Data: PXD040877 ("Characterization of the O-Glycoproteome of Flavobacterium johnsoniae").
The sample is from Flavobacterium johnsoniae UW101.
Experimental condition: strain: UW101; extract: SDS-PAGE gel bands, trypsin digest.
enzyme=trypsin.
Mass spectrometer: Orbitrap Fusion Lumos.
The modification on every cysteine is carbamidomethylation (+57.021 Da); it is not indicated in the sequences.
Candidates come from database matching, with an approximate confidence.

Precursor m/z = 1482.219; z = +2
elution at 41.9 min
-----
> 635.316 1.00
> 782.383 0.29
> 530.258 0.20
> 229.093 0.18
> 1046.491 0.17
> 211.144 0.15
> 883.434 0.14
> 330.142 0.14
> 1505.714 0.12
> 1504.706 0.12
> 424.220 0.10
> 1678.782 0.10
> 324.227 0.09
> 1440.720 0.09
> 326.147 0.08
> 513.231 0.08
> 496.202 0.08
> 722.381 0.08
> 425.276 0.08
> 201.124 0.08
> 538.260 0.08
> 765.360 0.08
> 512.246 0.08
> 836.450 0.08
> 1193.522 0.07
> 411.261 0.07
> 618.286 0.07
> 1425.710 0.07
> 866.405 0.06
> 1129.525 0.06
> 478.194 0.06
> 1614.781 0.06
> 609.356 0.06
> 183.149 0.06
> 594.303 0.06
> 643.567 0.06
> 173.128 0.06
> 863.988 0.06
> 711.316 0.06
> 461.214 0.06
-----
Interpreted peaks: 173.128 a2; 183.149 internal-PL-CO; 201.124 b2; 211.144 internal-PL; 229.093 internal-NN; 324.227 internal-PLL; 326.147 internal-PNN; 330.142 internal-NNT; 424.220 y3; 425.276 internal-TPLL; 512.246 b5-H2O; 513.231 b5-NH3; 530.258 b5; 538.260 y4; 618.286 y5-NH3; 635.316 y5; 722.381 b7-H2O; 765.360 y6-NH3; 782.383 y6; 836.450 b8-NH3; 866.405 y7-NH3; 883.434 y7; 1046.491 y8; 1129.525 y9-CH4SO; 1193.522 y9; 1440.720 y12-CH4SO; 1504.706 y12; 1505.714 y12 isotope; 1614.781 y14-CH4SO; 1678.782 y14
Plausible peptides: {"SLNNTPLLTTTESSPTLM[Oxidation]YTFPNNYK": "90%"}
PTMs: oxidation on M18
Molecular formula: C131H203N31O45S
Calculated mass: 2962.4270 Da
Share of listed intensity explained: 86%
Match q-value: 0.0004
From protein: Two component regulator three Y domain protein (Fjoh_0602, A5FMD2)
Organism: Flavobacterium johnsoniae
Termini: one end was not made by the enzyme
Order not shown by the fragments: S1-L2, N3-T5, P6-E12, P15-L17, N24-K26